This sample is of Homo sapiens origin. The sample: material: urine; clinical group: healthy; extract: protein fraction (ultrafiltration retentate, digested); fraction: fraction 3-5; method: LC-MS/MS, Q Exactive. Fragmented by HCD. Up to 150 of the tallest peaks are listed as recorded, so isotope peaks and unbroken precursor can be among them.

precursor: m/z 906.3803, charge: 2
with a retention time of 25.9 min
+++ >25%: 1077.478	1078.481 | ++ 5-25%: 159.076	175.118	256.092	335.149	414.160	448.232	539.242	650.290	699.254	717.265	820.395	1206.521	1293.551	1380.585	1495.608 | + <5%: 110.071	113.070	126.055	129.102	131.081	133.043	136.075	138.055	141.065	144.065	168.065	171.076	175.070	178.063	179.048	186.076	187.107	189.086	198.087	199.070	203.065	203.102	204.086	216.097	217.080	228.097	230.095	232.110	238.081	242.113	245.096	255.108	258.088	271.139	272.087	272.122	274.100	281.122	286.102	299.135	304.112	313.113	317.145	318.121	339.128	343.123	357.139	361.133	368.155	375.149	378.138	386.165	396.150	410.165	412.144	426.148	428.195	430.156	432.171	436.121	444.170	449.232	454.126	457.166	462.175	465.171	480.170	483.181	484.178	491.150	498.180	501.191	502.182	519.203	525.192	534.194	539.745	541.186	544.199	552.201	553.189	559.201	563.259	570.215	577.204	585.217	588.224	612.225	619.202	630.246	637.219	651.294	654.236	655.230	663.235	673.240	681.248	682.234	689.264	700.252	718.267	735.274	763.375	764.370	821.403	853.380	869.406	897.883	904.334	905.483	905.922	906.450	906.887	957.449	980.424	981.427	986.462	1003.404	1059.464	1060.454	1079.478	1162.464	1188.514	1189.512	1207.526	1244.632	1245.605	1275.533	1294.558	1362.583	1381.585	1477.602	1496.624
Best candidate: GTGTDSSEPC[Carbamidomethyl]GLSDLC[Carbamidomethyl]R
Estimated confidence: confident
Other candidates: nothing close
Calculated mass: 1810.7462 Da
Precursor error: -0.1 ppm
Backbone bonds with an ion: 15 of 16
Precursor neutral mass: 1810.746 Da
Order not fixed by the main ion series: G1-T2
Assignments: 131.081 -> a2 | 133.043 -> imm. C(cam) | 141.065 -> b2-H2O | 159.076 -> b2 | 175.070 -> internal SS | 175.118 -> y1 | 189.086 -> internal TD-CO | 198.087 -> b3-H2O | 199.070 -> internal TD-H2O | 203.065 -> internal DS | 216.097 -> b3 | 217.080 -> internal TD | 230.095 -> internal PC[Carbamidomethyl]-CO | 256.092 -> internal GTD-H2O | 258.088 -> internal PC[Carbamidomethyl] | 274.100 -> internal GTD | 286.102 -> internal TDS-H2O | 299.135 -> b4-H2O | 304.112 -> internal TDS | 317.145 -> b4 | 318.121 -> y2-NH3 | 335.149 -> y2 | 361.133 -> internal GTDS | 375.149 -> internal TGTD | 414.160 -> b5-H2O | 428.195 -> internal PC[Carbamidomethyl]GL | 432.171 -> b5 | 448.232 -> y3 | 449.232 -> y3 M+1 | 501.191 -> b6-H2O | 519.203 -> b6 | 539.242 -> y9^2 | 539.745 -> y9^2 M+1 | 563.259 -> y4 | 588.224 -> b7-H2O | 650.290 -> y5 | 651.294 -> y5 M+1 | 717.265 -> b8-H2O | 718.267 -> b8-H2O M+1 | 735.274 -> b8 | 763.375 -> y6 | 820.395 -> y7 | 821.403 -> y7 M+1 | 980.424 -> y8 | 981.427 -> y8 M+1 | 1059.464 -> y9-H2O | 1060.454 -> y9-NH3 | 1077.478 -> y9 | 1078.481 -> y9 M+1 | 1079.478 -> y9 M+2 | 1162.464 -> b12 | 1188.514 -> y10-H2O | 1189.512 -> y10-H2O M+1 | 1206.521 -> y10 | 1207.526 -> y10 M+1 | 1275.533 -> y11-H2O | 1293.551 -> y11 | 1294.558 -> y11 M+1 | 1362.583 -> y12-H2O | 1380.585 -> y12 | 1381.585 -> y12 M+1 | 1477.602 -> b15 | 1495.608 -> y13 | 1496.624 -> y13 M+1